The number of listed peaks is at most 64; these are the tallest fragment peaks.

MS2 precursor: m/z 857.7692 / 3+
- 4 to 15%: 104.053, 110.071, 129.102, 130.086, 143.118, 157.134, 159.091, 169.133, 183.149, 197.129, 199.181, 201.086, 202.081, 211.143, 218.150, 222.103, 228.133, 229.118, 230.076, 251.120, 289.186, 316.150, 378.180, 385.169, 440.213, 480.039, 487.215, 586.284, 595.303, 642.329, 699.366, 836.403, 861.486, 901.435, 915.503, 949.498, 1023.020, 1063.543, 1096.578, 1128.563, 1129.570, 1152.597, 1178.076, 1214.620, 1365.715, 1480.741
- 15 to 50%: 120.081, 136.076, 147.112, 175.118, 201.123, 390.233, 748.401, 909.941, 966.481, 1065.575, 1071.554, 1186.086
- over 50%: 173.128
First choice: SIDNPILSNHN(deam)NVSGFLNMLTAAK
ID confidence: 80%
Alternatives: SIDNPILSNHNN(deam)VSGFLNMLTAAK 15%; SIDNPILSN(deam)HNNVSGFLNMLTAAK 5%
The doubt is over which residue is modified.
Precursor neutral mass: 2570.286 Da
Marked peaks for the first candidate:
mz,ion
104.053,immonium M
110.071,immonium H
120.081,immonium F
129.102,y1-H2O+
130.086,y1-NH3+
147.112,y1+
173.128,a2+
183.149,internal PI-CO
201.123,b2+
202.081,internal SN
211.143,internal PI
218.150,y2+
228.133,internal LN
229.118,internal ID
230.076,internal DN
289.186,y3+
316.150,b3+
390.233,y4+
440.213,internal IDNP
748.401,y7+
861.486,y8+
901.435,y17-NH3++
909.941,y17++
966.481,y18++
1023.020,y19++
1065.575,y10+
1071.554,y20++
1128.563,y21++
1152.597,y11+
1186.086,y22++
1365.715,y13+
1480.741,y14+

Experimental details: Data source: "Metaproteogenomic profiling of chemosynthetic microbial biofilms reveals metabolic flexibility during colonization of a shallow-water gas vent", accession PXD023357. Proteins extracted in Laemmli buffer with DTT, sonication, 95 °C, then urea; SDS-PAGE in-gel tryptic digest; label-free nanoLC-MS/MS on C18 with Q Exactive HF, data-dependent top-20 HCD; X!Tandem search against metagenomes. Recorded for this sample: organism: microbial mat metagenome (Epsilon- and Gammaproteobacteria); material: filamentous microbial biofilm; setting: shallow-water marine gas vent, about 3 m depth; extract: total protein, Laemmli buffer and urea, in-gel trypsin digest; method: label-free nanoLC-MS/MS, C18, Q Exactive HF, data-dependent acquisition. The digest was prepared with trypsin.